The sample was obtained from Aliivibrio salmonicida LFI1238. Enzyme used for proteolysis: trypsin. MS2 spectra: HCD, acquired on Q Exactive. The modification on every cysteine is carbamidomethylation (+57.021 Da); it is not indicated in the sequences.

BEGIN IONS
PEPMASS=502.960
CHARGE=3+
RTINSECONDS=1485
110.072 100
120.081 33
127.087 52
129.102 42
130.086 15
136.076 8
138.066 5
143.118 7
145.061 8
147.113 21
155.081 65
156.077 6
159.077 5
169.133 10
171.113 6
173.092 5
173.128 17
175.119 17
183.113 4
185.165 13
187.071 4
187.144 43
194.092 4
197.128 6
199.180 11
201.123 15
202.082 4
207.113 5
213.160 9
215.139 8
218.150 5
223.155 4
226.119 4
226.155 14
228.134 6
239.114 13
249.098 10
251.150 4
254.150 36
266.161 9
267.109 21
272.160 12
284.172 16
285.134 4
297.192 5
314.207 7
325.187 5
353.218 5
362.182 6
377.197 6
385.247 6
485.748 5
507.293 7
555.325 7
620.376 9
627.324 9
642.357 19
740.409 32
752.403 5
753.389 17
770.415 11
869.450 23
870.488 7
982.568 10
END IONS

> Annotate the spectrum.
110.07 (immonium H), 155.08 (b(2)), 127.09 (a(2)), 187.14 (int. TL-28), 129.10 (y(1)-18), 254.15 (b(3)), 147.11 (y(1)), 642.36 (y(6)), 173.13 (int. TV-28), 753.39 (y(7)-17), 284.17 (y(2)), 130.09 (y(1)-17), 201.12 (int. TV), 226.16 (a(3)), 185.17 (int. VL-28), 272.16 (int. VAT), 770.42 (y(7)), 982.57 (y(9)), 169.13 (int. PV-28), 213.16 (int. VL), 620.38 (b(7)-18), 266.16 (y(2)-18), 215.14 (int. TL), 145.06 (int. SG), 555.33 (y(5)), 143.12 (int. VA-28), 507.29 (b(6)-18), 314.21 (int. TVL), 385.25 (int. ATVL), 228.13 (int. VQ), 171.11 (int. VA), 197.13 (int. PV), 377.20 (y(7)-17(2+)), 325.19 (b(4)), 173.09 (int. AT), 752.40 (y(7)-18), 297.19 (a(4)), 159.08 (int. GT), 183.11 (int. TV-18), 251.15 (int. LH), 223.16 (int. LH-28)

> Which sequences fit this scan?
  GPVATVLVQSGTLHK 99%